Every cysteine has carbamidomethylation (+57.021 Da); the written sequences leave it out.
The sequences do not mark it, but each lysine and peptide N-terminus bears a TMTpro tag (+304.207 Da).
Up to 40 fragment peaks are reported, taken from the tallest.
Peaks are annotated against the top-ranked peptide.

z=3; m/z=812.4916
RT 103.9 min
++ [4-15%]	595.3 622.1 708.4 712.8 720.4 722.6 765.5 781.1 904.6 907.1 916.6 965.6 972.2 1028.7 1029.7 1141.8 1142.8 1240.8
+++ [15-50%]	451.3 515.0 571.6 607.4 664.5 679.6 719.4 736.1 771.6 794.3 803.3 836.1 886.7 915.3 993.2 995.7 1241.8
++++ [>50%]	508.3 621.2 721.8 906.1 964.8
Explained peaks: 451.3 y1 | 508.3 y2 | 607.4 y3 | 664.5 y4 | 765.5 y5 | 719.4 b4 | 679.6 b10++ | 736.1 b11++ | 771.6 b12++ | 836.1 b13++ | 886.7 b14++ | 964.8 b16++ | 993.2 b17++ | 906.1 b15-H2O++ | 915.3 b15++ or y15++ | 720.4 b4 isotope
Best match: LSTLPITVDILAETGVGK [strong]
Elemental formula: C98[13C]14H193N21[15N]4O33 | Monoisotopic mass: 2434.4544 Da | Precursor error: -0.6 ppm | Matched intensity: 55% | Bonds covered: 9 of 17 | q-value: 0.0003 | Organism: Homo sapiens | Precursor neutral mass: 2434.453 Da

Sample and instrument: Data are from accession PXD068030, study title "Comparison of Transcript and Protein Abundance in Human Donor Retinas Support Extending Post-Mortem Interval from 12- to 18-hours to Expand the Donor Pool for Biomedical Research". The sample was taken from Homo sapiens. Experimental condition: material: retina (macular punch inferior to fovea); mixed in multiplex: post-mortem interval 12 h and 18 h, 7 donors; fraction: high pH fraction 32% acetonitrile. Enzyme: trypsin. The measurements used Orbitrap Eclipse as the mass spectrometer and CID for fragmentation. Fragment tolerance: 0.5 m/z.